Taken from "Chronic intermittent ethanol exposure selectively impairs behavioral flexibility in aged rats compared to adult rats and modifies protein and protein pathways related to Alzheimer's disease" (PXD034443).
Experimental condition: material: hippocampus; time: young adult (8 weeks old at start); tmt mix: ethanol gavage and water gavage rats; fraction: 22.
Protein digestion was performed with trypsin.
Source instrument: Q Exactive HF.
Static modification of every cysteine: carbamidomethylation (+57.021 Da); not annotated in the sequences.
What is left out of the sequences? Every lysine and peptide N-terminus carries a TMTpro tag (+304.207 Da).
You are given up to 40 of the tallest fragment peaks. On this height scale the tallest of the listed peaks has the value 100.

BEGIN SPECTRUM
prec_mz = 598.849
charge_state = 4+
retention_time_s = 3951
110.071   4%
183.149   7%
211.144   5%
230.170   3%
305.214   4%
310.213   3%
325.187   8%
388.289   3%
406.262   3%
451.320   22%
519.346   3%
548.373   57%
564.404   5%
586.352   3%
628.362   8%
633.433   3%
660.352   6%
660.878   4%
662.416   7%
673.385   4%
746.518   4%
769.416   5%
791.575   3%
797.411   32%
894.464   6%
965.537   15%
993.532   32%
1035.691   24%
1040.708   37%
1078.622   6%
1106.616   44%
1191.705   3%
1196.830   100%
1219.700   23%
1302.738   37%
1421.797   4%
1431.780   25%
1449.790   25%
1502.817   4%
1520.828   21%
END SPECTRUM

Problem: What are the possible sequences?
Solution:
#1 PEEHPVLLTEAPLNPK - 0.99

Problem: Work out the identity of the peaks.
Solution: 110.071 (immonium H), 183.149 (internal PL-CO), 211.144 (internal PL), 305.214 (cleaved tag), 310.213 (internal PVL), 325.187 (internal PLN), 451.320 (y1), 548.373 (y2), 660.352 (b3), 660.878 (b9++), 662.416 (y3), 769.416 (a4), 797.411 (b4), 894.464 (b5), 965.537 (a6), 993.532 (b6), 1078.622 (a7), 1106.616 (b7), 1191.705 (a8), 1219.700 (b8), 1302.738 (b9-H2O), 1421.797 (a10), 1431.780 (b10-H2O), 1449.790 (b10), 1502.817 (b11-H2O), 1520.828 (b11)

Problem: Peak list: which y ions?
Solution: y1, y2 and y3.

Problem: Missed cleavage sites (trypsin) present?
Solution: Count: 0.

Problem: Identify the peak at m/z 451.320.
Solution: Peak m/z 451.320 -> y1: the last residue (K), charge 1+.